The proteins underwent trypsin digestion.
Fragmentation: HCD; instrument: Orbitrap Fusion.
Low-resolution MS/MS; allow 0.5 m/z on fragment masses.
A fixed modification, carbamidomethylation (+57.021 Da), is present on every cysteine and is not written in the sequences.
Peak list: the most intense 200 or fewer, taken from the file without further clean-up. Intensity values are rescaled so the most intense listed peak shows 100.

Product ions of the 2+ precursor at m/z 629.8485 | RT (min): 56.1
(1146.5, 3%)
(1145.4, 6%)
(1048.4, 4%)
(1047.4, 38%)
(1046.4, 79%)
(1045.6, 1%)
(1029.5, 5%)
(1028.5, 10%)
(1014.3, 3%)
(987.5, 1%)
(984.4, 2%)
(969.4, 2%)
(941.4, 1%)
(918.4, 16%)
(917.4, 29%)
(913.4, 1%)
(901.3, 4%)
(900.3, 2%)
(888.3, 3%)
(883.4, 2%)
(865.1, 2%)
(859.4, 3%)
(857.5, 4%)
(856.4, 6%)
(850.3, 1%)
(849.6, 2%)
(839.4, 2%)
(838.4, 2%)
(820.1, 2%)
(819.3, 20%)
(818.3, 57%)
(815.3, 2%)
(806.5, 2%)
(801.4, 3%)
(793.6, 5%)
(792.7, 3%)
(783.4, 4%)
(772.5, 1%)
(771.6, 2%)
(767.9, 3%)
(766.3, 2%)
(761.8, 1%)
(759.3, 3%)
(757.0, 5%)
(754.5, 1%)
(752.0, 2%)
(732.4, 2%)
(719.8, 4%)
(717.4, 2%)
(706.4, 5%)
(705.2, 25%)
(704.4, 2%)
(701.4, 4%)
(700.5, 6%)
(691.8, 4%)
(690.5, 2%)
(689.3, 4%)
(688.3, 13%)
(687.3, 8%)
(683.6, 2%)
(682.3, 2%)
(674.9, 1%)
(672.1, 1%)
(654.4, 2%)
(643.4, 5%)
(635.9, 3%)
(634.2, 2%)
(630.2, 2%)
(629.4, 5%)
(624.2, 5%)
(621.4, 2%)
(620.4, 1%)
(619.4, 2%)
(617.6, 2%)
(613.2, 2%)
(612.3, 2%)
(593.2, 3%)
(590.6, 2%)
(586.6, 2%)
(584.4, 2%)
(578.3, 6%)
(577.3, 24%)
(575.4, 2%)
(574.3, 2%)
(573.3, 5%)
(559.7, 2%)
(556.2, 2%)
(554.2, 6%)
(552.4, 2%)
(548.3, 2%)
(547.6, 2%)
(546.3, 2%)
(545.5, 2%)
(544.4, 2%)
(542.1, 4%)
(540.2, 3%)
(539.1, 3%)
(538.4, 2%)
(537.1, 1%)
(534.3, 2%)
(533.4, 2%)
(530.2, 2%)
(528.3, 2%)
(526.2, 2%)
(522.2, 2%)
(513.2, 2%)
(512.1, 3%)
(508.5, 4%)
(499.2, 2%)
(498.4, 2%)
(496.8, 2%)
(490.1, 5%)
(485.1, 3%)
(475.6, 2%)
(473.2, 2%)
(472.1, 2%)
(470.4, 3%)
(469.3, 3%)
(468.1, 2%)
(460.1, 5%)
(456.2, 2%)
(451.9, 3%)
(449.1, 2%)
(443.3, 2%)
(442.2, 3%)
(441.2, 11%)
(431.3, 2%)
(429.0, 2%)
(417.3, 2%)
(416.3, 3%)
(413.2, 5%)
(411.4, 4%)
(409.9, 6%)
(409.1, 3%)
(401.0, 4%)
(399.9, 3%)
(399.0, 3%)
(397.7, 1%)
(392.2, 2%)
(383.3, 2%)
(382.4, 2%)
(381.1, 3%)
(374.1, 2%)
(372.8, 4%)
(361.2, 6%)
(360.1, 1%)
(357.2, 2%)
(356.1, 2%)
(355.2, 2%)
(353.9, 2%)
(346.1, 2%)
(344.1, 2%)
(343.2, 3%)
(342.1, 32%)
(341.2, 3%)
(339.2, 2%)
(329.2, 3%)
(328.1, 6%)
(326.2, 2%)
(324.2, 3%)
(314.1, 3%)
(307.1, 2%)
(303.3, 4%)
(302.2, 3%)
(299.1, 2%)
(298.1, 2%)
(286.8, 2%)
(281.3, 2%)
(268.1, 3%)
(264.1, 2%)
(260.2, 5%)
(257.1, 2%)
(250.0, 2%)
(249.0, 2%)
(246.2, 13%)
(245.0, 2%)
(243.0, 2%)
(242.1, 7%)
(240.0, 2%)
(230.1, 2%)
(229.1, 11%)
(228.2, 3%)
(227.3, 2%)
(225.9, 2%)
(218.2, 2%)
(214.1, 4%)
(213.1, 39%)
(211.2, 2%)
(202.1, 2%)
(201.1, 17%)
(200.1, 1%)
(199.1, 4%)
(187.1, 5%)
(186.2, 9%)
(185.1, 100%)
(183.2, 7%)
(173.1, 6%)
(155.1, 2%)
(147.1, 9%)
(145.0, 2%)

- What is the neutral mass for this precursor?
  The m/z less the proton mass (1.00728), all multiplied by 2, is 1257.682 Da.

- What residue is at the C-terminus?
  Lysine, written K.

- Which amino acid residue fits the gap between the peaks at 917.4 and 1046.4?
  Measured gap 129.0 versus residue mass 129.0: a match to glutamate (E).

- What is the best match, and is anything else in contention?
  LVEVLQSEDVK, confident

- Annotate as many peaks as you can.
  147.1 = y1; 246.2 = y2; 361.2 = y3; 490.1 = y4; 577.3 = y5; 705.2 = y6; 818.3 = y7; 917.4 = y8; 1046.4 = y9; 1145.4 = y10; 213.1 = b2; 342.1 = b3; 441.2 = b4; 554.2 = b5; 682.3 = b6; 229.1 = y2-NH3; 687.3 = y6-H2O; 688.3 = y6-NH3; 1028.5 = y9-H2O; 324.2 = b3-H2O; 185.1 = a2; 314.1 = a3; 413.2 = a4; 442.2 = b4 13C; 578.3 = y5 13C; 689.3 = y6-NH3 13C; 706.4 = y6 13C; 819.3 = y7 13C; 918.4 = y8 13C; 1047.4 = y9 13C; 1146.5 = y10 13C

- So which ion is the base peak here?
  The peak at m/z 185.1 is a2: the first 2 residues (LV), charge 1+, minus CO.

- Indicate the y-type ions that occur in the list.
  y1, y2, y3, y4, y5, y6, y7, y8, y9 and y10.